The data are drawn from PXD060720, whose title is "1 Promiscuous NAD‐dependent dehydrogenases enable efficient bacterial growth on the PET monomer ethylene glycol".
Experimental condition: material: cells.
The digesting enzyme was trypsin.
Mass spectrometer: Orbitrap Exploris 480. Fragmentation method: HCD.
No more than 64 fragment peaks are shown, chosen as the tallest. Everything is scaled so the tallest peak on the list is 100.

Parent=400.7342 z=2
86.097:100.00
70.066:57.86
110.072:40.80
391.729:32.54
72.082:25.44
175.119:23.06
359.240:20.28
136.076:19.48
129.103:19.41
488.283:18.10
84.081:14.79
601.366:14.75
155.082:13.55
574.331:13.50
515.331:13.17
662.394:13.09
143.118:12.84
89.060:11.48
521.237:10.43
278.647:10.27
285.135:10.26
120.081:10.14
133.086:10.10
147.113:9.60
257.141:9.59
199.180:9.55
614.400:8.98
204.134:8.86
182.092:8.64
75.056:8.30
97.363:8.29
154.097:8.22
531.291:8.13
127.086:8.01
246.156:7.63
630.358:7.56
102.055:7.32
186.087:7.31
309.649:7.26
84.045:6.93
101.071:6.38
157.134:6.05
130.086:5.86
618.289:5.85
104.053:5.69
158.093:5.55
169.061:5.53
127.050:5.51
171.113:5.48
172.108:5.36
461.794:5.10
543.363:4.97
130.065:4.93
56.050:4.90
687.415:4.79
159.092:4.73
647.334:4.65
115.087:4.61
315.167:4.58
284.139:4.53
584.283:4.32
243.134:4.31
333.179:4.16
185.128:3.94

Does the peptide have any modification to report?
Negative.

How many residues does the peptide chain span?
It contains 7 residues.

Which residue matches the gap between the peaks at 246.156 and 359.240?
Difference 113.084, in line with leucine or isoleucine (L/I) (residue mass 113.084).

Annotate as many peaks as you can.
[(84.045, "Imm-E-H2O"), (86.097, "Imm-L/I"), (101.071, "a1+"), (102.055, "Imm-E"), (158.093, "y1-NH3+"), (172.108, "a2+"), (175.119, "y1+"), (182.092, "b2-H2O+"), (246.156, "y2+"), (359.240, "y3+"), (391.729, "parent-H2O++"), (488.283, "y4+"), (601.366, "y5+")]

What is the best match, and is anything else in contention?
QALELAR
Conf.: 99%
Also possible: nothing close

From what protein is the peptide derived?
Aromatic-amino-acid aminotransferase (tyrB, P95468), residues 106 to 112.

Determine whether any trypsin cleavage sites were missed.
None present.